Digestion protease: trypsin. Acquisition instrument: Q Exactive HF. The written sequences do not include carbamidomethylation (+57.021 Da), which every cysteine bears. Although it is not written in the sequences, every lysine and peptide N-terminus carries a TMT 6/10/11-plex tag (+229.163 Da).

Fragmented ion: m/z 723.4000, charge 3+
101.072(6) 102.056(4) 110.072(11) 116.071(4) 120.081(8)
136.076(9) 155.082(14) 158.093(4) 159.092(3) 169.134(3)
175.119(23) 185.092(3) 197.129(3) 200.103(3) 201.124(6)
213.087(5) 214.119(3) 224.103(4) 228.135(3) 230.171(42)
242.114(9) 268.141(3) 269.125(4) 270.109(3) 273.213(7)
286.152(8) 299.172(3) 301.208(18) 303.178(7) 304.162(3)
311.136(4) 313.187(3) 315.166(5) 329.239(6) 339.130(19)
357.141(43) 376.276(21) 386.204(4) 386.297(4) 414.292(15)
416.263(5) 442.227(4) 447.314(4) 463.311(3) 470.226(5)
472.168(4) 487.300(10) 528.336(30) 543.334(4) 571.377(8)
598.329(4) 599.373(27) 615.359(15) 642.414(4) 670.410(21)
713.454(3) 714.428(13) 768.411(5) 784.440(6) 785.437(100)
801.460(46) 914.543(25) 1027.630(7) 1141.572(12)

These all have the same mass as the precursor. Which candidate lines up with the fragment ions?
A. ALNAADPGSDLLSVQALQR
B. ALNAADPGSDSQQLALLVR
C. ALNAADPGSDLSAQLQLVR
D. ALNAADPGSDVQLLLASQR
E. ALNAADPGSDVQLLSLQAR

Choice A (ALNAADPGSDLLSVQALQR). How many b and y ions match? 16 for A, 9 for B, 10 for C, 10 for D and 10 for E.

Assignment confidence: 90%
Fragment ions: 175.119 y(1)+, 303.178 y(2)+, 416.263 y(3)+, 487.300 y(4)+, 615.359 y(5)+, 714.428 y(6)+, 801.460 y(7)+, 914.543 y(8)+, 1027.630 y(9)+, 301.208 b(1)+, 414.292 b(2)+, 528.336 b(3)+, 599.373 b(4)+, 670.410 b(5)+, 785.437 b(6)+, 1141.572 b(10)+, 158.093 y(1)-NH3+, 286.152 y(2)-NH3+, 598.329 y(5)-NH3+, 784.440 y(7)-NH3+, 768.411 b(6)-NH3+, 273.213 a(1)+, 386.297 a(2)+, 571.377 a(4)+, 642.414 a(5)+, 155.082 PG internal, 185.092 DP-CO internal, 200.103 QA internal, 201.124 LS internal, 213.087 DP internal, 224.103 PGS-H2O internal, 228.135 LN internal, 242.114 PGS internal, 270.109 DPG internal, 299.172 LNA internal, 313.187 QAL internal, 315.166 SVQ internal, 357.141 DPGS internal, 386.204 SVQA internal, 470.226 PGSDL internal, 101.072 imm(Q), 230.171 whole tag